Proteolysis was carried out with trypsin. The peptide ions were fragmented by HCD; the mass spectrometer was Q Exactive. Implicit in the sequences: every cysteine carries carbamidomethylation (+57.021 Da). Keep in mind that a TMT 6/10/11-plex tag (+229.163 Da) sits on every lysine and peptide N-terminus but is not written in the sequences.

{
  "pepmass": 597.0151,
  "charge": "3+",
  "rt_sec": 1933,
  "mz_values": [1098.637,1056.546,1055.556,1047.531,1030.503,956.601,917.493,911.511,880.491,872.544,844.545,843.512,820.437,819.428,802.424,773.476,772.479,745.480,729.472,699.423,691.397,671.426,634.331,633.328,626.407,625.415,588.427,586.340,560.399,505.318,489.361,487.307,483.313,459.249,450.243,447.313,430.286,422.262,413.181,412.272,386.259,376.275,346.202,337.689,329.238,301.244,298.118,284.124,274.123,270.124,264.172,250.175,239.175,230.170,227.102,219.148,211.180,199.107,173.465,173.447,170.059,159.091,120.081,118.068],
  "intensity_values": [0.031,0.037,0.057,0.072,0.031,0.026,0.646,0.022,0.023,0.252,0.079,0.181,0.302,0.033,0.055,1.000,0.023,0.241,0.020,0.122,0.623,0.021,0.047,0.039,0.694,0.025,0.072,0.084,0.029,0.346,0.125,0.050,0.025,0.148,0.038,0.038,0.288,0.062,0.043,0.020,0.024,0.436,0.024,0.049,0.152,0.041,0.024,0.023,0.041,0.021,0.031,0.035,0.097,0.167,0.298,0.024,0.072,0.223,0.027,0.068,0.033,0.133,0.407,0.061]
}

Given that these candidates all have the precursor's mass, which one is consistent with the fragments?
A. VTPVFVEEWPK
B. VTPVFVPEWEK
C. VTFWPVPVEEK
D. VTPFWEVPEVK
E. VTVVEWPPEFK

B = VTPVFVPEWEK. Matched b and y ions by option: 8 for A, 13 for B, 4 for C, 3 for D and 3 for E.

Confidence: 99%
Interpreted peaks: {"b(5)": 773.476, "b(4)": 626.407, "y(5)": 917.493, "y(3)": 691.397, "y(1)": 376.275, "imm F": 120.081, "y(2)": 505.318, "y(4)": 820.437, "internal PE": 227.102, "b(2)": 430.286, "b(6)": 872.544, "a(5)": 745.480, "internal TP": 199.107, "whole tag": 230.170, "b(1)": 329.238, "y(5)++": 459.249, "imm W": 159.091, "a(6)": 844.545, "y(4)-H2O": 802.424, "y(2)-H2O": 487.307, "y(3)-NH3++": 337.689, "internal PEW": 413.181, "a(1)": 301.244, "y(5)-H2O++": 450.243, "b(8)": 1098.637, "y(3)++": 346.202, "b(2)-H2O": 412.272}